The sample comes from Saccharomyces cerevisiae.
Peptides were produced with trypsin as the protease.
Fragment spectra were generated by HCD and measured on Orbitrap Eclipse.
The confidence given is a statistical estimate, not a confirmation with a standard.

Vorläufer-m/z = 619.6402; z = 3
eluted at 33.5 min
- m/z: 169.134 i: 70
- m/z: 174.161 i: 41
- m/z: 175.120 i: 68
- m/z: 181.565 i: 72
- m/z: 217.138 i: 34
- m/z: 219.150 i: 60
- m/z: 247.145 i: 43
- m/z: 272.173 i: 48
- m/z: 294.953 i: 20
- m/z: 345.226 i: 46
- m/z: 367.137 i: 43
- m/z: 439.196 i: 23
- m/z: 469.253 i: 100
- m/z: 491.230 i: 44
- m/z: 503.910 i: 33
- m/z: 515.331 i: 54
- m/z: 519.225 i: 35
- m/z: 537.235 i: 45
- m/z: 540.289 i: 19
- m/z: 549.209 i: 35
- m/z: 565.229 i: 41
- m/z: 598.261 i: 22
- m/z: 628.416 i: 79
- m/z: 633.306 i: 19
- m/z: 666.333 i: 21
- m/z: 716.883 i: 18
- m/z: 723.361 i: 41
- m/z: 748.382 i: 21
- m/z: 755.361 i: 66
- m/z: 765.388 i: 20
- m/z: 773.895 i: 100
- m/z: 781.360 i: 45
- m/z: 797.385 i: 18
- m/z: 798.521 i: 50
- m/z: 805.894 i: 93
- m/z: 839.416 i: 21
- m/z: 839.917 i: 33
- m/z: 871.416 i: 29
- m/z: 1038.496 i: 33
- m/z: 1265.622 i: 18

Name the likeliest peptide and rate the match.
FVTPM[+15.9949]GK[+42.0106]GSIDEQHPR
Estimated confidence: 0.98
Alternatives: none close

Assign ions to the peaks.
175.120: y1
755.361: y13++
219.150: a2
272.173: y2
781.360: y6
247.145: b2
723.361: y13-CH4SO++
1038.496: y9
503.910: y13+++
666.333: y5
1265.622: y11